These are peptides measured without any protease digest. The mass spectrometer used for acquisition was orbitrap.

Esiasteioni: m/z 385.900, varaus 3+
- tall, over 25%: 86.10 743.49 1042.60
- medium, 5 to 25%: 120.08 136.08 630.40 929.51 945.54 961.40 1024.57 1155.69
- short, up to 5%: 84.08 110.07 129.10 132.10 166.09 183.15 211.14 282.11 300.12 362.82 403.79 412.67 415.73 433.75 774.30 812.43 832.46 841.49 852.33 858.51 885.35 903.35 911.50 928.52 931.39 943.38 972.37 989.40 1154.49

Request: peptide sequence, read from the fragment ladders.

Precursor at m/z 385.900 and 3+, hence neutral mass 1154.678 Da.

y series, read from the C-terminus, starting from water plus a proton (19.018):
y1 132.10: +113.08 = L/I
y 630.40: +498.30 = a gap of unknown composition
y 743.49: +113.09 = L/I
y 858.51: +115.02 = D
y 945.54: +87.03 = S
y 1042.60: +97.06 = P
MH+ exceeds the last y ion by 113.09, corresponding to L/I

Partial sequence: LPSDL[498.30]L. L is written for L/I.

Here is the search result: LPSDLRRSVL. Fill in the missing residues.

498.30: RRSV, 498.303 by calculation
Whole peptide: calculated 1154.677 Da, measured 1154.678.

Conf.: 0.99
Explained peaks:
| m/z | ion |
|---|---|
| 132.10 | y1 |
| 630.40 | y5 |
| 743.49 | y6 |
| 858.51 | y7 |
| 945.54 | y8 |
| 1042.60 | y9 |
| 211.14 | b2 |
| 841.49 | y7-NH3 |
| 928.52 | y8-NH3 |
| 183.15 | a2 |
| 1155.69 | precursor |
| 282.11 | internal PSD-H2O |
| 300.12 | internal PSD |
| 86.10 | Imm-L/I |